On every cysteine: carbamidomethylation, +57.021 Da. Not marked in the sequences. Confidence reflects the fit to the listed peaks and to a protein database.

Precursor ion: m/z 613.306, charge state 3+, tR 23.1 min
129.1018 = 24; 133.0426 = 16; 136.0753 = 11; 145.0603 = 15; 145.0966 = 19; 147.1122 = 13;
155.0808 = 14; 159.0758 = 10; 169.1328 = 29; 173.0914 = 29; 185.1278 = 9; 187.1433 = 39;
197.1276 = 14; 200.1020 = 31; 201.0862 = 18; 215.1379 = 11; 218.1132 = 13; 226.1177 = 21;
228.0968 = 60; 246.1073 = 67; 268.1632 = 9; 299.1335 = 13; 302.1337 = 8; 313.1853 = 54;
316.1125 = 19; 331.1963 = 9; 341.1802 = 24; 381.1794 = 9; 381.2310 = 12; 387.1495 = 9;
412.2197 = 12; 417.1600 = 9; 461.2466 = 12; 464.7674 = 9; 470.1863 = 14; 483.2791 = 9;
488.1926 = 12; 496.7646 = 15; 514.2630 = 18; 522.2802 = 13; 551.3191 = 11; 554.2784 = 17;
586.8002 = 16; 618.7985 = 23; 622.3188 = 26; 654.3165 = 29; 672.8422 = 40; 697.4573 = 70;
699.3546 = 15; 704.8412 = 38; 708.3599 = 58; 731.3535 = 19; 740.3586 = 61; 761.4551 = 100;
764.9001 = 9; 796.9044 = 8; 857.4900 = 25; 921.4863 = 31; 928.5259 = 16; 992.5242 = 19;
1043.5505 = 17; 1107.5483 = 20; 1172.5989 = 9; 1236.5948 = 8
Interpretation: SGTIATAEDACPIK(me3)SM(ox)K (90%)
Modifications: trimethylation on K14 and oxidation on M16
Theoretical neutral mass: 1836.8961 Da
Bonds covered: 13 of 16
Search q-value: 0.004
Neutral mass: 1836.896 Da
Residues whose order the peaks leave open: S1-G2, P12-I13, S15-M16
Interpreted peaks:
761.4551 → y6
697.4573 → y6-CH4SO
246.1073 → b3
740.3586 → y13^2
228.0968 → b3-H2O
708.3599 → y13-CH4SO^2
672.8422 → y12-CH4SO^2
187.1433 → internal TI-CO
704.8412 → y12^2
921.4863 → y7
173.0914 → internal AT
654.3165 → y11^2
622.3188 → y11-CH4SO^2
857.4900 → y7-CH4SO
341.1802 → b4-H2O
129.1018 → y1-H2O
618.7985 → y10^2
1107.5483 → y9
992.5242 → y8
731.3535 → b8
316.1125 → internal AED
145.0966 → internal AT-CO
201.0862 → internal AE
1043.5505 → y9-CH4SO
554.2784 → y9^2
133.0426 → Imm-C(cam)
928.5259 → y8-CH4SO
586.8002 → y10-CH4SO^2
496.7646 → y8^2
145.0603 → b2
155.0808 → internal AT-H2O
197.1276 → internal TI-H2O
218.1132 → a3
147.1122 → y1
522.2802 → y9-CH4SO^2
381.2310 → y6^2
461.2466 → y7^2
412.2197 → b5-H2O
551.3191 → y4
215.1379 → internal TI
159.0758 → internal GT
764.9001 → y14-CH4SO^2
185.1278 → internal IA
464.7674 → y8-CH4SO^2
417.1600 → internal TAED
381.1794 → y3
387.1495 → internal AEDA
1172.5989 → y10-CH4SO
796.9044 → y14^2
302.1337 → internal TAE
1236.5948 → y10

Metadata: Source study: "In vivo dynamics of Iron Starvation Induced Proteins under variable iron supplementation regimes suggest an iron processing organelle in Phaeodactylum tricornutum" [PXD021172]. Sample source (organism): Phaeodactylum tricornutum. The sample: material: cells. Digest: trypsin. Run on Q Exactive Plus.